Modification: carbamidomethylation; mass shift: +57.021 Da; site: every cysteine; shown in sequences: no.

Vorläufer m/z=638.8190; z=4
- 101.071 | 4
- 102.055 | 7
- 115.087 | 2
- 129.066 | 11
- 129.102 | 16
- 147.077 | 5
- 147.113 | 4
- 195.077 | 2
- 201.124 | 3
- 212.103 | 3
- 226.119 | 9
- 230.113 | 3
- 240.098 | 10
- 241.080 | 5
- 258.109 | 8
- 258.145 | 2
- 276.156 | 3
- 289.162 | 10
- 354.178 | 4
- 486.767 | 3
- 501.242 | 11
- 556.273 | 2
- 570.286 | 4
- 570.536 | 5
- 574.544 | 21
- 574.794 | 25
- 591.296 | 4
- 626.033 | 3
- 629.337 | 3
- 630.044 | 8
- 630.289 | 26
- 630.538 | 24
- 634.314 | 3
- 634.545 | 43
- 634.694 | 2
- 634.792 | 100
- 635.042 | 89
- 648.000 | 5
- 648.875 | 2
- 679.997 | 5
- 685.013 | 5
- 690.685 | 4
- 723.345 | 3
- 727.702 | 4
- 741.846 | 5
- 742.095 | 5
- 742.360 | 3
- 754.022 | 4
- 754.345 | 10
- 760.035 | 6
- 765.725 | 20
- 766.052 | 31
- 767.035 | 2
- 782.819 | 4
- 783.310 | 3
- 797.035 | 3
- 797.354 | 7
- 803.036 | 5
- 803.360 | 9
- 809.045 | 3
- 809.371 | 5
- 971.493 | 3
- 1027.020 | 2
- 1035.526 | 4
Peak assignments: 289.16 -> y2, 501.24 -> y4, 629.34 -> y5, 648.88 -> y11(2+), 971.49 -> y16(2+), 648.00 -> y16(3+), 1035.53 -> y17(2+), 690.69 -> y17(3+), 765.73 -> y19(3+), 574.54 -> y19(4+), 258.11 -> b2, 1027.02 -> y17-17(2+), 240.10 -> b2-18, 241.08 -> b2-17, 102.06 -> a1, 230.11 -> a2, 634.31 -> precursor-18(4+), 101.07 -> Q immonium, 574.79 -> y19(4+)+i
Possible peptides:
1. EQPQQN[Deamidated]ECQIQKLNALKPDNR, probability 55%
2. EQPQQNECQ[Deamidated]IQKLNALKPDNR, probability 15%
The doubt is over which residue is modified.
Neutral mass: 2551.247 Da

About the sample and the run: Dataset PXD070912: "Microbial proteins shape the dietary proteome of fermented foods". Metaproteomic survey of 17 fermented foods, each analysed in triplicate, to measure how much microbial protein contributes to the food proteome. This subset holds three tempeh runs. The sample: material: tempeh; extract: SDS lysate, S-Trap tryptic peptides. Protease for the digest: trypsin. The instrument was Orbitrap Exploris 480, and the fragmentation method was HCD.